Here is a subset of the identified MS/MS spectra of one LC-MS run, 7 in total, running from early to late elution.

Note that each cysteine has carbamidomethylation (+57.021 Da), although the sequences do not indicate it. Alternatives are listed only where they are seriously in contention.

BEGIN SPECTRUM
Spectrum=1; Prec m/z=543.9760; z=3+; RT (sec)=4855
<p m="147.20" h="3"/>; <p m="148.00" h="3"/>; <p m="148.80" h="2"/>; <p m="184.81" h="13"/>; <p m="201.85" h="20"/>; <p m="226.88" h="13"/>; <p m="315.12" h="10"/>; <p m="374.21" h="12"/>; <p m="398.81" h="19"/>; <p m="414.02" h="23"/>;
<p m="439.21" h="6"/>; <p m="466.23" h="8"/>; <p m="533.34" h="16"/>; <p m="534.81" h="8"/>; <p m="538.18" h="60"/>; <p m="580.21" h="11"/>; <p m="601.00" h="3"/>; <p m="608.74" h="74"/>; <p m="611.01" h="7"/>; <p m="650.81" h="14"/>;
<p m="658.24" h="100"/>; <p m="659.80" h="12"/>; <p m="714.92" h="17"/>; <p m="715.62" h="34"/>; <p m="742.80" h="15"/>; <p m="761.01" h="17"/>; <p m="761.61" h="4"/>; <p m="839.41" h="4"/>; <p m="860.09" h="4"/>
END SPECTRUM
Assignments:
y1+: 147.20
y3+: 374.21
y10++: 580.21
y11++: 608.74
y12++: 658.24
y12+++: 439.21
y13++: 714.92
b2+: 201.85
b3+: 315.12
b4+: 414.02
b14++: 742.80
b2-NH3+: 184.81
prec-H2O+++: 538.18
Proposed sequence: SNIVGKPIANMMVQK (good)

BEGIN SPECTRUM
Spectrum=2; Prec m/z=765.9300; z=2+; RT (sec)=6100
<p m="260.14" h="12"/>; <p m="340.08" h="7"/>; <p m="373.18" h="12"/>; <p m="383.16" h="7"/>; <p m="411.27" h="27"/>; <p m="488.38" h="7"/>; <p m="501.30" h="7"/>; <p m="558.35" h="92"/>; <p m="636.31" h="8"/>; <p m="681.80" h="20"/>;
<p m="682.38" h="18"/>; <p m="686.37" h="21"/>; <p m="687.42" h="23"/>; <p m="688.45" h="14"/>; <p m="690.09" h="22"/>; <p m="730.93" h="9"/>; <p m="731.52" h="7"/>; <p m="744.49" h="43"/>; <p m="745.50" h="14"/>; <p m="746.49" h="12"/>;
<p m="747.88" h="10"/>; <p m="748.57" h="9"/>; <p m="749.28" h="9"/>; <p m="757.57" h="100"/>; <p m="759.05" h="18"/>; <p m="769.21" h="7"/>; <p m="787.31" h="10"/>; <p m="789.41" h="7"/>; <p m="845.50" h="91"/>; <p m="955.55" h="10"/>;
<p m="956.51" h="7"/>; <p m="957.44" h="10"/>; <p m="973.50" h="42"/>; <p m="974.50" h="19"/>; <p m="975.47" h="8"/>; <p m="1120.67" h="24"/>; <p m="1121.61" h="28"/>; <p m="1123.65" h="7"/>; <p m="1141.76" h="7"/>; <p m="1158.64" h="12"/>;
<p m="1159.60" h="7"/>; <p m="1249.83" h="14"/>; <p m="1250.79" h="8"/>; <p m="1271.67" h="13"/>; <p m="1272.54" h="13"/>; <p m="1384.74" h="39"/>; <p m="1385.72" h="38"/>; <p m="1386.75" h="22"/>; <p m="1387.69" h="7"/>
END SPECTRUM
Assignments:
y2+: 260.14
y4+: 501.30
y6+: 687.42
y7+: 744.49
y8+: 845.50
y10+: 1120.67
y11+: 1249.83
y12++: 681.80
b4+: 411.27
b6+: 686.37
b7+: 787.31
b11+: 1158.64
b12+: 1271.67
b13+: 1384.74
a4+: 383.16
y3+ or y7++: 373.18
y5+ or b5+: 558.35
y9-H2O+ or b9-H2O+: 955.55
y9+ or b9+: 973.50
y7+ 13C: 745.50
b11+ 13C: 1159.60
y11+ 13C: 1250.79
b12+ 13C: 1272.54
b13+ 13C: 1385.72
Proposed sequence: APLEFQTGEGQLIK (firm)

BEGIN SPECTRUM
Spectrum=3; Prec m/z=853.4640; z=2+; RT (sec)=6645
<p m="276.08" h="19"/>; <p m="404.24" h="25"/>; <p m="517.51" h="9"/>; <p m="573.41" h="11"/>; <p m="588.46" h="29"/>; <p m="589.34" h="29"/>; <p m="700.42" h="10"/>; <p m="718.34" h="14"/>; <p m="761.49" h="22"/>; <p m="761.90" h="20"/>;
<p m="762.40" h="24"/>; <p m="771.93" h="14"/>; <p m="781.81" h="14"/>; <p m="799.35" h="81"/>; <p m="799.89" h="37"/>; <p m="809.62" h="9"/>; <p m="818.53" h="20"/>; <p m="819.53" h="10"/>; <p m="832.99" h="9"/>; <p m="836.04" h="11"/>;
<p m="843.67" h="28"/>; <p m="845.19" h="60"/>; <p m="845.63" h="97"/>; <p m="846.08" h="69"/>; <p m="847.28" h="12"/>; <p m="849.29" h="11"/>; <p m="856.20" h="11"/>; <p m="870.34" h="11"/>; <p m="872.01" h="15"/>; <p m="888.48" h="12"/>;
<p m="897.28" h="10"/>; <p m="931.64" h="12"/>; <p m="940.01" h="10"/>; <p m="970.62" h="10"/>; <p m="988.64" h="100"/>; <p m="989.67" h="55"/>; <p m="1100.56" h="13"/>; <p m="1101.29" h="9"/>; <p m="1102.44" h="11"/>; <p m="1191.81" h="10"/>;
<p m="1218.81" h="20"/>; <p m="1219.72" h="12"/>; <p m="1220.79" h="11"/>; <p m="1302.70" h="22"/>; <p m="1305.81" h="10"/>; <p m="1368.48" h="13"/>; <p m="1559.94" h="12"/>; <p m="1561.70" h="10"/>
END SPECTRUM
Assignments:
y2+: 276.08
y3+: 404.24
y4+: 517.51
y5+: 588.46
y7+: 818.53
y8+: 931.64
y9+: 988.64
y11+: 1218.81
y14++: 761.49
b6+: 589.34
b7+: 718.34
b9+: 888.48
b13+: 1302.70
b15+: 1559.94
y9-H2O+: 970.62
b11-H2O+: 1100.56
b7-H2O+ or y6-NH3+: 700.42
y7+ 13C: 819.53
y9+ 13C: 989.67
y11+ 13C: 1219.72
Proposed sequence: AITAMTEGITEALKEK (firm)

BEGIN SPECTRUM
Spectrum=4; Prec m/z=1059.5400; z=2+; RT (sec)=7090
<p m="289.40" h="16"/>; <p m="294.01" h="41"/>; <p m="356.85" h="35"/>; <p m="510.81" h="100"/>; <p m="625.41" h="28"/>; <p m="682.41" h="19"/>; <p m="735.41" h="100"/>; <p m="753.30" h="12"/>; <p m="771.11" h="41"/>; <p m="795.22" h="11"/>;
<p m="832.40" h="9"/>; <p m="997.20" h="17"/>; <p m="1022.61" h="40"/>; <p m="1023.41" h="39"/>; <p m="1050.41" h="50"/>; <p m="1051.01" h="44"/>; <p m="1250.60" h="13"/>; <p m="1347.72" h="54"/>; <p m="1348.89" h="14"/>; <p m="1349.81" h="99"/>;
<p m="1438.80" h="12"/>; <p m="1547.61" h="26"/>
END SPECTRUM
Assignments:
y7+: 795.22
y10+: 1022.61
y12+: 1250.60
y13+: 1347.72
y15+: 1547.61
b3+: 356.85
b7+: 771.11
b9+: 997.20
b7-H2O+: 753.30
y12++ or b6-NH3+: 625.41
prec-H2O++: 1050.41
y13+ 13C: 1348.89
Proposed sequence: INEITAEPEVGAVYEGTVVK (good)

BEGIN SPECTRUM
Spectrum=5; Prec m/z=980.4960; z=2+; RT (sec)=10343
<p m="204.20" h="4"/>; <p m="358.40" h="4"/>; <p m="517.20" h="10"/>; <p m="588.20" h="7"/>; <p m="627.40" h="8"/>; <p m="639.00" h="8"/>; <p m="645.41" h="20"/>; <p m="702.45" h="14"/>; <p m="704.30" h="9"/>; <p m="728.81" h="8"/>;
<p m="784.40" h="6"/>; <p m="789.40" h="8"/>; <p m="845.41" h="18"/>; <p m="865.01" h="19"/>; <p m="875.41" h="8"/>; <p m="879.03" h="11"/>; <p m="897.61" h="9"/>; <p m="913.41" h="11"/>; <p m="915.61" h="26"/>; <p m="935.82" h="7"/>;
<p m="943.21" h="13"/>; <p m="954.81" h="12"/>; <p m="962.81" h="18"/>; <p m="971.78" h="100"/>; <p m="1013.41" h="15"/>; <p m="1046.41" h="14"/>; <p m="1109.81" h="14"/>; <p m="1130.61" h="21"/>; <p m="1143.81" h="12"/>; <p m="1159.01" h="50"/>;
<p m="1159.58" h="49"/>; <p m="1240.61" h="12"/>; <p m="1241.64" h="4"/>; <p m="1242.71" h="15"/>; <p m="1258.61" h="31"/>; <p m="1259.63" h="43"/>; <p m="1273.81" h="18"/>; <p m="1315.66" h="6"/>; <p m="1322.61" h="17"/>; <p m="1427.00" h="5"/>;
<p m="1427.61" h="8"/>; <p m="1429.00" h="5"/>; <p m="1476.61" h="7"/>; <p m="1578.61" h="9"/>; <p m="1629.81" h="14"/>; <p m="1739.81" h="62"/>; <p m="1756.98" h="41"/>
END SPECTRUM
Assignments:
y2+: 204.20
y5+: 517.20
y6+: 588.20
y7+: 645.41
y8+: 702.45
y13+: 1273.81
y17++: 845.41
b10+: 1046.41
b11+: 1159.58
b12+: 1258.61
b13+: 1315.66
b18+: 1756.98
b19++: 943.21
y7-H2O+: 627.40
y9-NH3+: 784.40
y10-NH3+: 897.61
b9-H2O+: 913.41
b12-H2O+: 1240.61
b18-NH3+: 1739.81
prec-H2O++: 971.78
Proposed sequence: QAAITSDLMDIVGGAEALKG (firm)

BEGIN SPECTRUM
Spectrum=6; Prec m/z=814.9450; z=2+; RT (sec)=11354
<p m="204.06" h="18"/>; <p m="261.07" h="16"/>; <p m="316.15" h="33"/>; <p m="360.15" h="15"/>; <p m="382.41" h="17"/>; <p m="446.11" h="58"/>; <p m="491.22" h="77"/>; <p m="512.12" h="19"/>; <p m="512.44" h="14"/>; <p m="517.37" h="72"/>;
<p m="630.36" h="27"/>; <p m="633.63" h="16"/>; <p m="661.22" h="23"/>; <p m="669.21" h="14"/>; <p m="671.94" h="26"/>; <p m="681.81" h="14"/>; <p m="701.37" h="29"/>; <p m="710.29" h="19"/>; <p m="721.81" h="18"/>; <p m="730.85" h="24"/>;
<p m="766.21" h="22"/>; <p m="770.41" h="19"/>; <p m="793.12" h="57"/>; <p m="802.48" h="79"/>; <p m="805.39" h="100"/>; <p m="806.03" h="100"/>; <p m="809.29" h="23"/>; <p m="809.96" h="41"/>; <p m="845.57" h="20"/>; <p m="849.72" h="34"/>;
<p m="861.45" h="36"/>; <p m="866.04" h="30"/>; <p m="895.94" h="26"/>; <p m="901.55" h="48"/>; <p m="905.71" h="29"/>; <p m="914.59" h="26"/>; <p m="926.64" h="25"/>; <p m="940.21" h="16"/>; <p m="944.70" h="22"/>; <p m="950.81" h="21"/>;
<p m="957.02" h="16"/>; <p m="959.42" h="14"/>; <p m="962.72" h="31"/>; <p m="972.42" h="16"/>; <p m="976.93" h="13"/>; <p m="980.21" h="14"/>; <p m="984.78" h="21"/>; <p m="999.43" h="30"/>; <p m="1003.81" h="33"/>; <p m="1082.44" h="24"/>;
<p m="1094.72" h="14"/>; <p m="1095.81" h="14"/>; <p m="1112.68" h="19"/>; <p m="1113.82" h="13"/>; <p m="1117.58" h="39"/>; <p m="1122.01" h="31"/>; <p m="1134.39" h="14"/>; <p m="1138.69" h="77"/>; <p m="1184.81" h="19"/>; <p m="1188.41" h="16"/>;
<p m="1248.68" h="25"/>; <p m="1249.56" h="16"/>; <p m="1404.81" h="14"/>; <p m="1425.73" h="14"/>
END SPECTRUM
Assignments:
y2+: 204.06
y4+: 446.11
y5+: 517.37
y6+: 630.36
y7+: 701.37
y8+: 802.48
y9+: 901.55
y11+: 1117.58
y12+: 1248.68
b10+: 999.43
b11+: 1112.68
b14+: 1425.73
b7-H2O+: 710.29
prec-H2O++: 806.03
b11+ 13C: 1113.82
y12+ 13C: 1249.56
Proposed sequence: GPIIMDTVTALAELGK (firm)

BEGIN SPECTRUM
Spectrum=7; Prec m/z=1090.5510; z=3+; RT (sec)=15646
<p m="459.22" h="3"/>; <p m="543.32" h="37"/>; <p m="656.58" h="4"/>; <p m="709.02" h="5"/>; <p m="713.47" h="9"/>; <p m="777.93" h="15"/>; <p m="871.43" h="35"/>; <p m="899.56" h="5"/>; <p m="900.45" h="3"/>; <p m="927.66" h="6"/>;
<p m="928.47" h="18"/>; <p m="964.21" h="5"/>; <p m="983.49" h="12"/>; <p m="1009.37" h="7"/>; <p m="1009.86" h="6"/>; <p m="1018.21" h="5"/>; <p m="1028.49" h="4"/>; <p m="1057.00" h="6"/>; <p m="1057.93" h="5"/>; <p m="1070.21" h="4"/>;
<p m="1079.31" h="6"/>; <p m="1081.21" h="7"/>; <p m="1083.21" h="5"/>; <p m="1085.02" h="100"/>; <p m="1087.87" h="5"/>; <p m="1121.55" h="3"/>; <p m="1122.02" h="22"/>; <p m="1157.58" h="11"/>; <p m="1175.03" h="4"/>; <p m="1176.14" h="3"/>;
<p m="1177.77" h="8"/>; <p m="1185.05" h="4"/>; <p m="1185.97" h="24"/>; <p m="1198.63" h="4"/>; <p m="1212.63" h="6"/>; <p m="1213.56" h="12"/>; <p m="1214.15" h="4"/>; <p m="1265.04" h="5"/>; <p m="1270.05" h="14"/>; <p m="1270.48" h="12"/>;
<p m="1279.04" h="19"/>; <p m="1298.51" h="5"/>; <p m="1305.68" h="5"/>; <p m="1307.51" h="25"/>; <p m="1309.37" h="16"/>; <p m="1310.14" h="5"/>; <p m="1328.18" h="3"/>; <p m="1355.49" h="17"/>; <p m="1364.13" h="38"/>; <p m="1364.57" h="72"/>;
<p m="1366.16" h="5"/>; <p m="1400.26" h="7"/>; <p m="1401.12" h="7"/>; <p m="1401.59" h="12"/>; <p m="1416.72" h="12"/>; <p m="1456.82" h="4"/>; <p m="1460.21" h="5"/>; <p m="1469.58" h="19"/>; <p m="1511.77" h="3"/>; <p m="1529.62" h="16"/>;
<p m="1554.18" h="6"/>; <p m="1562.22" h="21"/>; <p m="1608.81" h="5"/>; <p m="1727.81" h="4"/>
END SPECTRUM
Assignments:
y4+: 543.32
y5+: 656.58
y6+: 713.47
y7+: 899.56
y8+: 1028.49
y9+: 1157.58
y12++: 777.93
y14++: 871.43
y15++: 928.47
y20++: 1212.63
y23++: 1400.26
y24++: 1456.82
y25+++: 1009.37
b13+: 1529.62
b17++: 983.49
b18++: 1057.00
b19++: 1121.55
b20++: 1185.97
b21++: 1279.04
b22++: 1307.51
b23++: 1364.57
b25++: 1469.58
b21-H2O++: 1270.05
b25-H2O++: 1460.21
y7+ 13C: 900.45
Proposed sequence: EDLIFDLGCHVDDSVHLFEEWGLPIWK (firm)

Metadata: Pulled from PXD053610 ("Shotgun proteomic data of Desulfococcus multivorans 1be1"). Species: Desulfococcus multivorans DSM 2059. Experimental condition: strain: 1be1 (DSM 2059); material: cells; extract: whole-cell lysate, tryptic digest (soluble proteins, shotgun). Peptides were produced with trypsin as the protease. MS used: Bruker Daltonics amaZon series. Fragment tolerance: 0.5 m/z.